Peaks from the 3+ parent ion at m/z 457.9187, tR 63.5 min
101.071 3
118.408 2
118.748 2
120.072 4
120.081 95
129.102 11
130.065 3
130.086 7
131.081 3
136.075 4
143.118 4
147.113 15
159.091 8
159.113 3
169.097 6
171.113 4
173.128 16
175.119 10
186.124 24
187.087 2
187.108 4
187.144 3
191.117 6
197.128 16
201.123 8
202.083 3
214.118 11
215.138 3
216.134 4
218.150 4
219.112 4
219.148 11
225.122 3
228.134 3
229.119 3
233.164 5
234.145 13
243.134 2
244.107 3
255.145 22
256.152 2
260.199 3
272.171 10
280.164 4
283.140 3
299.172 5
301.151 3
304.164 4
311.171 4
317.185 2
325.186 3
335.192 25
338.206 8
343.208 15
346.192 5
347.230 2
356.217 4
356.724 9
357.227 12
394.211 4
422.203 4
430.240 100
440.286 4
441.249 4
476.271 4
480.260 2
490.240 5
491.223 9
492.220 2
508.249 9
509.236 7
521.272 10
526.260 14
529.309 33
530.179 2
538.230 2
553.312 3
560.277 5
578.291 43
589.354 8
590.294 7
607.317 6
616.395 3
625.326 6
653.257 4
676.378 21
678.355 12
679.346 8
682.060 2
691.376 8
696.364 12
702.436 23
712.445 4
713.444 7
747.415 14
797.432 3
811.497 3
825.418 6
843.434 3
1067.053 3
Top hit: QPVNSVAFVSAPR
Chance of being right: 0.99
Lower-ranked matches: none
Elemental formula: C61H98N18O18
Share of listed intensity explained: 56%
Annotated peaks:
175.119 → y1+
272.171 → y2+
343.208 → y3+
430.240 → y4+
529.309 → y5+
676.378 → y6+
747.415 → y7+
325.186 → b3+
526.260 → b5+
625.326 → b6+
696.364 → b7+
843.434 → b8+
255.145 → y2-NH3+
256.152 → y5-H2O++
422.203 → b4-NH3+
508.249 → b5-H2O+
509.236 → b5-NH3+
607.317 → b6-H2O+
678.355 → b7-H2O+
679.346 → b7-NH3+
825.418 → b8-H2O+
101.071 → a1+
143.118 → internal-VA-CO
159.113 → internal-SV-CO
169.097 → internal-AP
171.113 → internal-VA
186.124 → internal-VN-CO
187.108 → internal-SV
191.117 → internal-AF-CO
197.128 → internal-PV
202.083 → internal-NS
214.118 → internal-VN
219.112 → internal-AF
283.140 → internal-VNS-H2O
301.151 → internal-VNS
311.171 → internal-PVN
120.081 → imm F

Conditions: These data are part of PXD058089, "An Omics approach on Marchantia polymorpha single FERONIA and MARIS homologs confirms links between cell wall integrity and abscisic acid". The biological material was derived from Marchantia polymorpha. Sample details: run type: fraction series; material: thallus with rhizoids; pooled conditions: Tak-1, Tak-2, Mpfer-1, Mpmri-1; extract: strong cation exchange fractionation; fraction: SCX fraction 6. The sample was digested using trypsin. The instrument was Q Exactive Plus, and the fragmentation method was HCD.